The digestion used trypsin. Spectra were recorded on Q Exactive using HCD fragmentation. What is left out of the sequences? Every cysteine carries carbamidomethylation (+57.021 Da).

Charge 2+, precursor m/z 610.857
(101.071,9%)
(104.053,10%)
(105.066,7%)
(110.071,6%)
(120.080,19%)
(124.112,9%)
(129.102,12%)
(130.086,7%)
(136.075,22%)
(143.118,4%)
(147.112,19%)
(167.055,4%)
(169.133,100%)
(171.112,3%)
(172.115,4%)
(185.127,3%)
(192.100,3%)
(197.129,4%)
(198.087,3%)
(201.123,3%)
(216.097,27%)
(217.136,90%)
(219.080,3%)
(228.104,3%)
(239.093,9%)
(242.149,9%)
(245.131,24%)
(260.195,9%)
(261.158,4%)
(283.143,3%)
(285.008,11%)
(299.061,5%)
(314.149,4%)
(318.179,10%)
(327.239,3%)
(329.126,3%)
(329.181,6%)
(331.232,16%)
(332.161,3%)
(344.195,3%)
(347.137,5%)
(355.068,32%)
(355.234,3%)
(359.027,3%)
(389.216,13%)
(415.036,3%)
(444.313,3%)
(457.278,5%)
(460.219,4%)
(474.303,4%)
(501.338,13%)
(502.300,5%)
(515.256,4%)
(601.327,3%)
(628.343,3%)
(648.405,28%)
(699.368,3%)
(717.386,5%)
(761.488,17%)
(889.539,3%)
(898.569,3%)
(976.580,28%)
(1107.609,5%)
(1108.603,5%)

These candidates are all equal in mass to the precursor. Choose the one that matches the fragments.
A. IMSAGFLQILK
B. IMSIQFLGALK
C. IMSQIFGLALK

It is C, IMSQIFGLALK. Matched b and y fragment ions: 10 for A, 10 for B and 13 for C.

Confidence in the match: confident, 99%
What each peak is: imm(Q) (101.071), imm(M) (104.053), imm(F) (120.080), y1-H2O (129.102), y1-NH3 (130.086), internal GL-CO (143.118), y1 (147.112), internal GL (171.112), internal LA (185.127), internal SQ-H2O (198.087), internal SQ (216.097), a2 (217.136), internal MS (219.080), internal QI (242.149), b2 (245.131), y2 (260.195), internal IF (261.158), b3-H2O (314.149), internal IFG (318.179), internal MSQ-H2O (329.126), internal SQI (329.181), y3 (331.232), b3 (332.161), internal MSQ (347.137), internal GLAL (355.234), internal QIF (389.216), y4 (444.313), b4 (460.219), y5 (501.338), y6 (648.405), y7 (761.488), y8 (889.539), y9 (976.580), y10 (1107.609), y10 isotope (1108.603)